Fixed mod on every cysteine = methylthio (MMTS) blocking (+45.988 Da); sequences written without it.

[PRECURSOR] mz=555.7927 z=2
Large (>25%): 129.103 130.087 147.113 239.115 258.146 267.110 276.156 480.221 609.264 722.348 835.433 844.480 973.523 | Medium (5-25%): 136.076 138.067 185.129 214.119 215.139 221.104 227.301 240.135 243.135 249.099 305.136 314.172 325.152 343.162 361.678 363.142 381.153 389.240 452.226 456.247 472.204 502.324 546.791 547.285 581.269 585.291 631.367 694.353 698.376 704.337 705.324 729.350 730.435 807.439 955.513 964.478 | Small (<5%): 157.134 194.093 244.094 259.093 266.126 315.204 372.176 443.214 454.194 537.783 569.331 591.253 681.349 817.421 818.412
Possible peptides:
1. HENVELLEK (confidence 99%)
Monoisotopic mass: 1109.5717 Da
Matched intensity: 88%
Backbone bonds with an ion: 8 of 8
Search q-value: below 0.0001
Stretches of unproven order: none
Labelled peaks:
mz,ion
129.10,y1-H2O
130.09,y1-NH3
147.11,y1
214.12,int. NV
215.14,int. EL-CO
239.12,a2
243.14,int. EL
244.09,int. EN
249.10,b2-H2O
258.15,y2-H2O
267.11,b2
276.16,y2
305.14,b5^2
325.15,int. ENV-H2O
343.16,int. ENV
361.68,b6^2
363.14,b3-H2O
381.15,b3
389.24,y3
452.23,a4
456.25,int. NVEL
472.20,int. ENVE
480.22,b4
502.32,y4
546.79,parent-H2O^2
547.29,parent-NH3^2
581.27,a5
591.25,b5-H2O
609.26,b5
631.37,y5
694.35,a6
704.34,b6-H2O
705.32,b6-NH3
722.35,b6
730.44,y6
807.44,a7
817.42,b7-H2O
818.41,b7-NH3
835.43,b7
844.48,y7
955.51,y8-H2O
964.48,b8
973.52,y8

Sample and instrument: Biological source: Arabidopsis thaliana. Conditions of this sample: strain: Col-0; material: seedlings, 7-day-old; extract: streptavidin pull-down of biotinylated proteins, on-bead trypsin digest. Digestion enzyme: trypsin. Measured on Orbitrap Exploris 480 (HCD).